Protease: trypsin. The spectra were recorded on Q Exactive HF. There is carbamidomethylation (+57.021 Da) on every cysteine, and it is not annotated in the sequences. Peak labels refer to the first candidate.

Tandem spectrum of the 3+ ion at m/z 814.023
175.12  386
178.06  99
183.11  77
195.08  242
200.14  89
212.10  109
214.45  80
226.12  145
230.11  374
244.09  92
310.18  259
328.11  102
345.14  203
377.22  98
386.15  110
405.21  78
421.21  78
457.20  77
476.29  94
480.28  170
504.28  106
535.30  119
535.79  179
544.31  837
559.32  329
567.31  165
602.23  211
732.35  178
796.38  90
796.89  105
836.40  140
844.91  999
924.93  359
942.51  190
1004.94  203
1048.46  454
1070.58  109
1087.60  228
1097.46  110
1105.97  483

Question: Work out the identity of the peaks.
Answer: y1 +R at 175.12 | y5 at 559.32 | y8++ +PFR at 480.28 | y9 +Q at 1087.60 | y9++ at 544.31 | y12++ +CTD at 732.35 | y13++ +Q at 796.38 | y14++ +P at 844.91 | y15++ +C at 924.93 | y16++ +C at 1004.94 | y17++ +S at 1048.46 | y18++ +D at 1105.97 | b2 +TQ at 230.11 | b3 +D at 345.14 | y8-NH3 at 942.51 | y9-NH3 at 1070.58 | y9-H2O++ at 535.30 | y9-NH3++ at 535.79 | y14-NH3++ at 836.40 | y18-NH3++ at 1097.46 | b2-H2O at 212.10 | b3-NH3 at 328.11 | internal PQ at 226.12 | internal QD at 244.09 | internal CPQ at 386.15 | internal PQCTD at 602.23 | y13++ M+1 at 796.89

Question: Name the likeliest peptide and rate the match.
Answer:
1) TQDSCCPQCTDQPFRPSLSR	0.99

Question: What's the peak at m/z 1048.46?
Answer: m/z 1048.46 is y17++: the last 17 residues (SCCPQCTDQPFRPSLSR), charge 2+.

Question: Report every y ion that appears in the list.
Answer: y1, y5, y8, y9, y12, y13, y14, y15, y16, y17 and y18.

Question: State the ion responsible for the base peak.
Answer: Identity of m/z 844.91: y14++ - the last 14 residues (PQCTDQPFRPSLSR), charge 2+.

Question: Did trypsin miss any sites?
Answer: Count: 0.